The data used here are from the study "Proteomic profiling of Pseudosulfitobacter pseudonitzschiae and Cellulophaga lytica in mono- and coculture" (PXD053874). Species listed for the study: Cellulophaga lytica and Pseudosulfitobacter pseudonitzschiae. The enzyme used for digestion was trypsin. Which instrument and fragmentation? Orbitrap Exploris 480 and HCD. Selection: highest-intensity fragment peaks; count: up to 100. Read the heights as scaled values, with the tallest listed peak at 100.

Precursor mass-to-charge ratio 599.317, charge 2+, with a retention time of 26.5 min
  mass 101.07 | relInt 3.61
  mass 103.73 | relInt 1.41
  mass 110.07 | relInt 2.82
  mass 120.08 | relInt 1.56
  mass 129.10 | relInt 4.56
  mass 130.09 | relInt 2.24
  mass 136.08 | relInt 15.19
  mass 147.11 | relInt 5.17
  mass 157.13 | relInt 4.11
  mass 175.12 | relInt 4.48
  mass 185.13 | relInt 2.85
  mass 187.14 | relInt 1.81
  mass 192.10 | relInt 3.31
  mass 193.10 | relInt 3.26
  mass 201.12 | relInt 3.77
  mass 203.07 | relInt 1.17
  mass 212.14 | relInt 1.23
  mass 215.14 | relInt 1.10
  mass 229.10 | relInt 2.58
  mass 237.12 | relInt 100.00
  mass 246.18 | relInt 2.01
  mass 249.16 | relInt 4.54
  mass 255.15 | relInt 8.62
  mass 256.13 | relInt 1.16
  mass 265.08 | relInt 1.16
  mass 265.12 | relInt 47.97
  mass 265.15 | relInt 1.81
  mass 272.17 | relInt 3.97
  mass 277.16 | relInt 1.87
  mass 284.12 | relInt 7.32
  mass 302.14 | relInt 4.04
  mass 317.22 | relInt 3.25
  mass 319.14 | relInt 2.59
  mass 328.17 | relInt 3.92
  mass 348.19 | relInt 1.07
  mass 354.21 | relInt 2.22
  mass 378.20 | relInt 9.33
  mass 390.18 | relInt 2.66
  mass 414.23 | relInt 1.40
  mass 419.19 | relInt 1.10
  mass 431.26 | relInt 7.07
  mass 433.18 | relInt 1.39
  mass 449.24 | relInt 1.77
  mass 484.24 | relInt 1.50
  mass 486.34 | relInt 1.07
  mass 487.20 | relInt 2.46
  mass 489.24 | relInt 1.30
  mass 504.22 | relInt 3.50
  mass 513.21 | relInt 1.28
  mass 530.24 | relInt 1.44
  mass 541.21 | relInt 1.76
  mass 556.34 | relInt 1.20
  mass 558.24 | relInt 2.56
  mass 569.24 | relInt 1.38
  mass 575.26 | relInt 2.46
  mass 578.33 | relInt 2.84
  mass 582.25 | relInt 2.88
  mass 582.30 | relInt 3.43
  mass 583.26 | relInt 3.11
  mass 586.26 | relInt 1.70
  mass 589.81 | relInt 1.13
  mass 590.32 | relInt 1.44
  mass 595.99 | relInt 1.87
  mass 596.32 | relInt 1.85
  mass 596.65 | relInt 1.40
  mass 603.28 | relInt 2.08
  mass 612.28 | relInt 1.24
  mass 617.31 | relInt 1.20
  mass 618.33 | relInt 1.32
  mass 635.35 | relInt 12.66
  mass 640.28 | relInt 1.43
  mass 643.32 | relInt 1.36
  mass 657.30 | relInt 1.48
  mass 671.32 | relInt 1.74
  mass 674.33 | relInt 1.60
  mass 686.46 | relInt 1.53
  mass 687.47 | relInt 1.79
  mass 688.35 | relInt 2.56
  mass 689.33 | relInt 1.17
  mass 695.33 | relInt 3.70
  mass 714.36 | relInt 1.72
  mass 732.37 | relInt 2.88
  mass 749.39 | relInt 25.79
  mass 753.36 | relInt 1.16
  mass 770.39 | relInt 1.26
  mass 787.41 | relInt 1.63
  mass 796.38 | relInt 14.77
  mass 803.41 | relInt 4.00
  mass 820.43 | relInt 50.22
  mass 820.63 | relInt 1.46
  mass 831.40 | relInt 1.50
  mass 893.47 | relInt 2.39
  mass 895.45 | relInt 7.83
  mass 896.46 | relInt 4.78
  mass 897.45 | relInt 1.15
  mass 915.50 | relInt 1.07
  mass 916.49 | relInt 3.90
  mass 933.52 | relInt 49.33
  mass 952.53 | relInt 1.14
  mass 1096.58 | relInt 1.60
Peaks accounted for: 147.11: y1, 246.18: y2, 317.22: y3, 431.26: y4, 578.33: y5, 635.35: y6, 749.39: y7, 820.43: y8, 933.52: y9, 1096.58: y10, 265.12: b2, 378.20: b3, 449.24: b4, 129.10: y1-H2O, 130.09: y1-NH3, 414.23: y4-NH3, 618.33: y6-NH3, 732.37: y7-NH3, 803.41: y8-NH3, 916.49: y9-NH3, 603.28: b6-NH3, 237.12: a2, 157.13: LA-CO internal, 185.13: LA internal, 249.16: YL-CO internal, 277.16: YL internal, 319.14: NGF internal, 390.18: ANGF internal, 433.18: NGFN internal, 120.08: F immonium, 136.08: Y immonium
Match: TYLANGFNAVK [confident]
Bonds covered: 10 of 10
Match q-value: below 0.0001
Observed mass: 1196.619 Da
Residues whose order the peaks leave open: none